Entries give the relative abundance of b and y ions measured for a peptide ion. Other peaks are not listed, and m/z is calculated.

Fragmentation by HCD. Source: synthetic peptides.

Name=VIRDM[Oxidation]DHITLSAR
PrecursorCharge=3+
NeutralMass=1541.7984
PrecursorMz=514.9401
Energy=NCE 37
       M/Z      Abund        Ion
   175.119         20         y1
   213.160          2         b2
   246.156          3         y2
   316.165          9       b5++
   333.188         10         y3
   369.261          1         b3
   399.235          6       y7++
   442.208         14       b7++
   446.272         19         y4
   484.288          5         b4
   498.750          2       b8++
   547.320        100         y5
   549.274          4       b9++
   631.323          3         b5
   660.404         35         y6
   722.372          1      y12++
   746.350         18         b6
   797.463          2         y7
   883.409         11         b7
//

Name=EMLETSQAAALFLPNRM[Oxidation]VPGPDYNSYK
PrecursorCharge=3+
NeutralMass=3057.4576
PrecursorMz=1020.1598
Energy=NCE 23
       M/Z      Abund        Ion
   147.113         10         y1
   261.090         48         b2
   374.174         21         b3
   503.217         15         b4
   604.265         14         b5
   819.355         19         b7
   827.388         87      y14++
   883.930         48      y15++
   890.392         11         b8
   957.464         46      y16++
  1040.468         33         y9
  1049.525         61      y18++
  1085.043         80      y19++
  1120.562         72      y20++
  1135.569         14      b21++
  1184.591         54      y21++
  1228.107         72      y22++
  1278.631        100      y23++
  1343.152         63      y24++
  1399.695         33      y25++
  1405.703         15        b13
//

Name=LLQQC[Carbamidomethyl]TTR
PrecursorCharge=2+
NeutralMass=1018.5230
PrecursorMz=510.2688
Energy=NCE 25
       M/Z      Abund        Ion
   175.119          5         y1
   227.175         39         b2
   269.126          1       y4++
   276.167          7         y2
   333.155          1       y5++
   355.234         14         b3
   377.214         11         y3
   397.185         61       y6++
   453.727         32       y7++
   483.293          3         b4
   537.245         25         y4
   643.323          1         b5
   665.304         57         y5
   744.371          1         b6
   793.362        100         y6
   845.419          1         b7
   906.446         10         y7
//

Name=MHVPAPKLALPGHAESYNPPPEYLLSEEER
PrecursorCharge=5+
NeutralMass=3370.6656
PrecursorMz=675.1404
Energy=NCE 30
       M/Z      Abund        Ion
   175.119         10         y1
   269.107         48         b2
   304.162         13         y2
   368.175         63         b3
   381.685          2       y6++
   433.204          9         y3
   437.752          3       b8++
   473.271          2       b9++
   474.268          1     b14+++
   517.282          4     b15+++
   529.813          7      b10++
   536.265         10         b5
   546.292         19     b16+++
   562.247         19         y4
   584.280          9       y9++
   600.647          9     b17+++
   632.806          3      y10++
   633.318          8         b6
   638.661         86     b18+++
   649.279        100         y5
   671.012          4     b19+++
   681.333         18      y11++
   710.898          2      b14++
   729.859         14      y12++
   762.363         75         y6
   775.419          8      b15++
   778.728          1     b22+++
   818.935          6      b16++
   833.083          1     b23+++
   875.447         23         y7
   900.467         11      b17++
   945.534          2         b9
   957.488         68      b18++
  1006.015          8      b19++
  1038.510         18         y8
  1058.618          5        b10
  1167.553         10         y9
  1167.589         10      b22++
  1264.606         33        y10
  1361.658          5        y11
//

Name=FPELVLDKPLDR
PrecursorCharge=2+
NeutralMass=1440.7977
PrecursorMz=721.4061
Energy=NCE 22
       M/Z      Abund        Ion
   175.119         52         y1
   245.128         16         b2
   374.171         25         b3
   487.255         36         b4
   500.283         51         y4
   534.824         19       y9++
   586.324         54         b5
   599.346         35      y10++
   628.378        100         y5
   647.872         99      y11++
   699.408         34         b6
   743.405         59         y6
   814.435         78         b7
   856.489         86         y7
   942.529         24         b8
   955.557         44         y8
  1068.641         16         y9
  1197.684         22        y10
  1267.693         40        b11
//

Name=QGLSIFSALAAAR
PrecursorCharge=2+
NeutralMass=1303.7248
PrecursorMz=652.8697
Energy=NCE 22
       M/Z      Abund        Ion
   175.119          4         y1
   186.087          8         b2
   246.156          6         y2
   299.171         32         b3
   317.193         11         y3
   386.203          9         b4
   388.230         15         y4
   403.730          1       y8++
   460.272          1       y9++
   499.287         10         b5
   501.314         13         y5
   503.788          1      y10++
   560.330          2      y11++
   572.352         13         y6
   646.356          4         b6
   659.383         43         y7
   733.388          1         b7
   804.425          2         b8
   806.452        100         y8
   917.509          3         b9
   919.536         20         y9
   988.546          1        b10
  1006.568         43        y10
  1119.652          8        y11
  1130.620          1        b12
  1176.674          5        y12
//